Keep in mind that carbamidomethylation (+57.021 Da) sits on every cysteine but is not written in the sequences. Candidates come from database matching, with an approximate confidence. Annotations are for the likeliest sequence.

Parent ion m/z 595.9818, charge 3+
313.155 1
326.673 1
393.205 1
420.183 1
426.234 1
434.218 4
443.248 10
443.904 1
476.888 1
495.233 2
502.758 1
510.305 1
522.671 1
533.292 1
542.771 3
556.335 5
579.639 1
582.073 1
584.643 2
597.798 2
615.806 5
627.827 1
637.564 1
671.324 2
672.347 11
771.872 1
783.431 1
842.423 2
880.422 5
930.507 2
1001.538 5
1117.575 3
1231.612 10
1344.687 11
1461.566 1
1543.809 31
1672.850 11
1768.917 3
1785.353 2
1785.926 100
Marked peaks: 434.22 [y3+ +MQR] | 533.29 [y4+ +V] | 783.43 [y6+ +LH] | 930.51 [y7+ +F] | 1001.54 [y8+ +A] | 615.81 [y10++ +ND] | 672.35 [y11++ +I] | 1543.81 [y12+ +K[Lactyl]] | 1672.85 [y13+ +E] | 443.25 [b3+ +LEK[Lactyl]] | 556.34 [b4+ +I] | 393.21 [b6++ +ND] | 1785.93 [precursor+]
Best match: LEK[Lactyl]INDAFLHVMQR (very likely)
Molecular formula: C79H128N22O23S; Theoretical neutral mass: 1784.9243 Da; Error: -0.4 ppm; Matched intensity: 74%; Backbone bonds with an ion: 9 of 13; Species: Mus musculus; Order not shown by the fragments: N5-D6, L9-H10, M12-R14

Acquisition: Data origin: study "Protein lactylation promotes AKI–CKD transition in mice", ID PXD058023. The sample is from Mus musculus. Recorded for this sample: material: kidney. The peptides come from proteins digested with trypsin. Instrument: timsTOF Pro. The software merged each recognised isotope cluster into one peak at charge 1.